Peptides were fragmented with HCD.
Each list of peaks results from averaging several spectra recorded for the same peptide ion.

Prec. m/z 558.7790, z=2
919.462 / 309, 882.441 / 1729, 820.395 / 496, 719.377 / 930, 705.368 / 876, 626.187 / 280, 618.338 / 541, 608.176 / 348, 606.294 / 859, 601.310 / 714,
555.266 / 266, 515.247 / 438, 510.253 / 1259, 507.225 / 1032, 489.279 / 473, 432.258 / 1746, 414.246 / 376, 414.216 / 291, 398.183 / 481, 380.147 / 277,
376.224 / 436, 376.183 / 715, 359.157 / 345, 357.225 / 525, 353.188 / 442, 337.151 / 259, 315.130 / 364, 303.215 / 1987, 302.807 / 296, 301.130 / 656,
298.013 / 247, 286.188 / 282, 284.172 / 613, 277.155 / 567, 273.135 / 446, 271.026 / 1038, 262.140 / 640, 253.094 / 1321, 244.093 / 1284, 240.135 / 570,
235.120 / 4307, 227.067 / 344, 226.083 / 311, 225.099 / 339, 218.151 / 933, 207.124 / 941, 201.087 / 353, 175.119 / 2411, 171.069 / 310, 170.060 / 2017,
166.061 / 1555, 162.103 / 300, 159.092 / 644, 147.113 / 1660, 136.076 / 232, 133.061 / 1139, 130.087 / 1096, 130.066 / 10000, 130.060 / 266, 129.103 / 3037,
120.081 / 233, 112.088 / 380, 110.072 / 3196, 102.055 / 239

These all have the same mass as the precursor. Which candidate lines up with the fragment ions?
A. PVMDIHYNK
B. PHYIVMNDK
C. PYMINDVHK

B.

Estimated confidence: high
Marked peaks: 110.072 -> imm. H; 129.103 -> y1-H2O; 130.087 -> y1-NH3; 136.076 -> imm. Y; 147.113 -> y1; 207.124 -> a2; 235.120 -> b2; 262.140 -> y2; 359.157 -> y3-NH3; 376.183 -> y3; 376.224 -> internal-YIV; 398.183 -> b3; 414.216 -> internal-HYI; 507.225 -> y4; 510.253 -> y8++; 606.294 -> y5; 719.377 -> y6; 882.441 -> y7